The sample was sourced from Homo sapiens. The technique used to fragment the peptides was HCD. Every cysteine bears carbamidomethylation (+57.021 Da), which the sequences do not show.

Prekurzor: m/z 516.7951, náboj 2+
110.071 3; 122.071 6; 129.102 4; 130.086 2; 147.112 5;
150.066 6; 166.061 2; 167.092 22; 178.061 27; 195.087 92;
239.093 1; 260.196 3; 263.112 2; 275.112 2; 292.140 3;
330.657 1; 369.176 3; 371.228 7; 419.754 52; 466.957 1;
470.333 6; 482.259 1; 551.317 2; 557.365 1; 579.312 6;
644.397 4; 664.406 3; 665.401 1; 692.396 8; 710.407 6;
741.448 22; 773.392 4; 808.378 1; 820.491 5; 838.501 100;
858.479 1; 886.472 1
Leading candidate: GHPPSSPLLK
Posterior probability: 0.99
Next best: none found
Modified residues: none
Elemental formula: C47H77N13O13
Precursor mass error: -0.7 ppm
Intensity explained: 84%
Protein match: Protein Wiz (WIZ, O95785)
Residues: 978-987
Protein's organism: Homo sapiens
Neutral mass: 1031.576 Da
Fragment ions: 110.071 [imm. H]; 129.102 [y1-H2O]; 130.086 [y1-NH3]; 147.112 [y1]; 167.092 [a2]; 195.087 [b2]; 260.196 [y2]; 292.140 [b3]; 330.657 [b7 2+]; 369.176 [int PPSS]; 371.228 [y7 2+]; 419.754 [y8 2+]; 470.333 [y4]; 482.259 [int PSSPL]; 557.365 [y5]; 579.312 [int PPSSPL]; 644.397 [y6]; 741.448 [y7]; 773.392 [b8]; 820.491 [y8-H2O]; 838.501 [y8]; 858.479 [a9]; 886.472 [b9]